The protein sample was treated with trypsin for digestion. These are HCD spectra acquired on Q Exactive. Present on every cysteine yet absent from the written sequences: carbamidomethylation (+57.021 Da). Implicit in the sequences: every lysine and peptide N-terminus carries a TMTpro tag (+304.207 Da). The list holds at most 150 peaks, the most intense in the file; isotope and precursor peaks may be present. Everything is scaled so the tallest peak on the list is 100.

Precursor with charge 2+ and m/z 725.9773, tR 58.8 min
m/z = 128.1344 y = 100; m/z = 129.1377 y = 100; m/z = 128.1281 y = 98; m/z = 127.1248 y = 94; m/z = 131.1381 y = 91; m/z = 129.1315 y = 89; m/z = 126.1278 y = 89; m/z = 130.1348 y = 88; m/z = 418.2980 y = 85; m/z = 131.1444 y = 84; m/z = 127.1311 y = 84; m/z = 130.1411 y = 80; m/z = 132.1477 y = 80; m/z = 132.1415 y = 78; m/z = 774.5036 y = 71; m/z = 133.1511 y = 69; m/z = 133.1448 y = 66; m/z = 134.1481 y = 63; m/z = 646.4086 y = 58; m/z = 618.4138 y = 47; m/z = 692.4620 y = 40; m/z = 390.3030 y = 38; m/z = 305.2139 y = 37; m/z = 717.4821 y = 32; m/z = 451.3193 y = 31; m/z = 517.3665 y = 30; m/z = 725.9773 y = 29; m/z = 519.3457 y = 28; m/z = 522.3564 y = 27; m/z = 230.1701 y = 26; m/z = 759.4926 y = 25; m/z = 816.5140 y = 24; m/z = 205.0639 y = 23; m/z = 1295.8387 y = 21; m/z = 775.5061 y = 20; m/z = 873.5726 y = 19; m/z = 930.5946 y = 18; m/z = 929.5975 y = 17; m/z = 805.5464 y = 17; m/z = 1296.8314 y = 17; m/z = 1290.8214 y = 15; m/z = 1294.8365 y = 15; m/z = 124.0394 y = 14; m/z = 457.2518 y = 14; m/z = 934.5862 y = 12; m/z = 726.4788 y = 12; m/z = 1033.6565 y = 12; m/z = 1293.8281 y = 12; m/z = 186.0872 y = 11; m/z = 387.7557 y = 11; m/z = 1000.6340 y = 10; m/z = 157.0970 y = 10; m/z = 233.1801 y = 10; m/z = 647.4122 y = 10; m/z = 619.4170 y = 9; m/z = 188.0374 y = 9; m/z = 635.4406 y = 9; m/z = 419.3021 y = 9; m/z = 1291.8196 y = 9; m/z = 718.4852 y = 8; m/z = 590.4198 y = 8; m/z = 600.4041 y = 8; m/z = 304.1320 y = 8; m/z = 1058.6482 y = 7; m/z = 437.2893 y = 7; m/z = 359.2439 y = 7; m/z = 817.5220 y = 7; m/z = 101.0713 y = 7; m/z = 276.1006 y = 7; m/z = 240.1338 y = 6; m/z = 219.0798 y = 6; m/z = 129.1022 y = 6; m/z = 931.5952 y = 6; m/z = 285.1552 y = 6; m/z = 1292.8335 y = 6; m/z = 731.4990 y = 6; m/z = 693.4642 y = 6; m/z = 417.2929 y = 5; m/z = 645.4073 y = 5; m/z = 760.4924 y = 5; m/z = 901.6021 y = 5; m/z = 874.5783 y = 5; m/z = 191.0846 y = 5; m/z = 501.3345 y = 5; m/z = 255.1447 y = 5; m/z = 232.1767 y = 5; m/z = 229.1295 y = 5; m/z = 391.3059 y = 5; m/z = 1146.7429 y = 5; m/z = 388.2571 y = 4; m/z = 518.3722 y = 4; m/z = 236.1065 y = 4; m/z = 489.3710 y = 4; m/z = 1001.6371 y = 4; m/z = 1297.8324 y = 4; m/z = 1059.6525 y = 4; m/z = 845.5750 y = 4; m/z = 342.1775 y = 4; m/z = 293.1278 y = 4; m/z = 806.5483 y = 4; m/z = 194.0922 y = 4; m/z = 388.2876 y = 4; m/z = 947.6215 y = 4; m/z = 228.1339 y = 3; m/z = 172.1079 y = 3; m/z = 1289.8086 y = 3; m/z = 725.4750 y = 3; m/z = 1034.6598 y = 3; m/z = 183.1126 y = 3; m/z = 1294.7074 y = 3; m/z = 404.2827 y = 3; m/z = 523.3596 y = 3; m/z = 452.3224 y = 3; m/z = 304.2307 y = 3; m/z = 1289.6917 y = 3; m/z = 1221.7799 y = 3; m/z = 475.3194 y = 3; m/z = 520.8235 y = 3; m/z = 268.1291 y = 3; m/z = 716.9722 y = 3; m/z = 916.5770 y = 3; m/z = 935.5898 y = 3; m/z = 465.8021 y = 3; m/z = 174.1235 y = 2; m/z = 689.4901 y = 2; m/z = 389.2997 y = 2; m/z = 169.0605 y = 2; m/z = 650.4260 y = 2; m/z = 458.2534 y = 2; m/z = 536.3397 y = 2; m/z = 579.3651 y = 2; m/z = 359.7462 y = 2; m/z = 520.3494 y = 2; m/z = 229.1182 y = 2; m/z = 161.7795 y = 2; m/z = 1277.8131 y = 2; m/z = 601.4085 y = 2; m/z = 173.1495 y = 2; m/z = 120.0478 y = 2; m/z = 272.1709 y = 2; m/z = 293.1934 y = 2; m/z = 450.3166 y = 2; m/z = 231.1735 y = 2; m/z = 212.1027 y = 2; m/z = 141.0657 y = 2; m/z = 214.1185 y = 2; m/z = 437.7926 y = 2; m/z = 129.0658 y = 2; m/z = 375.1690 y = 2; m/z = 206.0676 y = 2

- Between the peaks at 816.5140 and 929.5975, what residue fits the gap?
  The spacing of 113.0835 matches leucine or isoleucine (L/I), whose residue mass is 113.0841.

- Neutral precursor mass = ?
  The value is 1449.940 Da, the product of (m/z − 1.00728) and 2.

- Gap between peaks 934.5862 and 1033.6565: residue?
  Difference 99.0703, in line with valine (V) (residue mass 99.0684).

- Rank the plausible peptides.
  1) LVEIGLAK (confidence 0.99)

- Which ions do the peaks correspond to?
  y1 +K at 451.3193; y2 +A at 522.3564; y3 +L at 635.4406; y4 +G at 692.4620; y5 +I at 805.5464; y6 +E at 934.5862; y7 +V at 1033.6565; b1 +L at 418.2980; b2 +V at 517.3665; b3 +E at 646.4086; b4 +I at 759.4926; b5 +G at 816.5140; b6 +L at 929.5975; b7 +A at 1000.6340; y6-18 at 916.5770; a1 at 390.3030; a2 at 489.3710; a3 at 618.4138; a4 at 731.4990; a6 at 901.6021; p-18(2+) at 716.9722; p(2+) at 725.9773; internal VE at 229.1182; intact tag at 305.2139; tag reporter at 126.1278; tag reporter at 127.1248; tag reporter at 127.1311; tag reporter at 128.1281; tag reporter at 128.1344; tag reporter at 129.1315; tag reporter at 129.1377; tag reporter at 130.1348; tag reporter at 130.1411; tag reporter at 131.1381; tag reporter at 131.1444; tag reporter at 132.1415; tag reporter at 132.1477; tag reporter at 133.1448; tag reporter at 133.1511; tag reporter at 134.1481; a1 iso1 at 391.3059; b1 iso1 at 419.3021; y1 iso1 at 452.3224; b2 iso1 at 518.3722; y2 iso1 at 523.3596; a3 iso1 at 619.4170; b3 iso1 at 647.4122; y4 iso1 at 693.4642; p(2+) iso1 at 726.4788; b4 iso1 at 760.4924; y5 iso1 at 806.5483; b5 iso1 at 817.5220; b6 iso1 at 930.5946; b6 iso2 at 931.5952; y6 iso1 at 935.5898; b7 iso1 at 1001.6371; y7 iso1 at 1034.6598

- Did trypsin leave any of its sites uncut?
  No missed cleavages.

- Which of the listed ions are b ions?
  b1, b2, b3, b4, b5, b6 and b7.

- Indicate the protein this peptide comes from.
  Eukaryotic translation initiation factor 1 (EIF1, P41567), residues 97 to 104.